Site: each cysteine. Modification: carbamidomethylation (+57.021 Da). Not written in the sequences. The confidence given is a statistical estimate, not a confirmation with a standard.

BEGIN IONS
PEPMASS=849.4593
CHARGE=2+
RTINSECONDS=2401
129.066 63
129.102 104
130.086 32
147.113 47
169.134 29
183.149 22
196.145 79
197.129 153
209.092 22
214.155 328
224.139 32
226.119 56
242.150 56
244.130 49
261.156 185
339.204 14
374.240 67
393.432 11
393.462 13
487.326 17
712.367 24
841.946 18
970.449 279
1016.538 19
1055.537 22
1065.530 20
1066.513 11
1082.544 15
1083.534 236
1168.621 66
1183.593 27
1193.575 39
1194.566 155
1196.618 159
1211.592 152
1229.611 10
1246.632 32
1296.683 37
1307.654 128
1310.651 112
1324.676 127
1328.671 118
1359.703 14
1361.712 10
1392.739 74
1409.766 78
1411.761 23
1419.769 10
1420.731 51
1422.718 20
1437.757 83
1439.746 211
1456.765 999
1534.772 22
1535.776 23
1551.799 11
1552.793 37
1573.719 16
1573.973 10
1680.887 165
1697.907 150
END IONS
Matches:
- QIPLTERDEEIINK [very strong]
Chemical formula: C73H124N20O26
Source protein: DNA-directed RNA polymerase subunit beta (rpoB, A0A0B7GX19)
Neutral mass: 1696.904 Da
Stretches of unproven order: Q1-I2, T5-E6, R7-E9
What each peak is: y(1) (147.113), y(2) (261.156), y(3) (374.240), y(4) (487.326), y(8) (1016.538), y(10) (1246.632), y(11) (1359.703), y(12) (1456.765), b(2) (242.150), b(3) (339.204), b(9) (1082.544), b(10) (1211.592), b(11) (1324.676), b(12) (1437.757), b(13) (1551.799), y(1)-H2O (129.102), y(1)-NH3 (130.086), y(2)-NH3 (244.130), y(10)-NH3 (1229.611), y(12)-NH3 (1439.746), b(2)-H2O (224.139), b(9)-NH3 (1065.530), b(10)-H2O (1193.575), b(10)-NH3 (1194.566), b(11)-NH3 (1307.654), b(12)-NH3 (1420.731), b(13)-NH3 (1534.772), a(2) (214.155), a(10) (1183.593), a(11) (1296.683), a(12) (1409.766), parent (1697.907), PLTERD internal (712.367), b(13)-NH3 13C (1535.776)

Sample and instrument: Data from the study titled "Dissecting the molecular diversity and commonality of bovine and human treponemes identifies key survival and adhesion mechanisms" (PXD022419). The sample: organism: Treponema phagedenis; material: cell pellet. Protease for the digest: trypsin. Acquired on Q Exactive.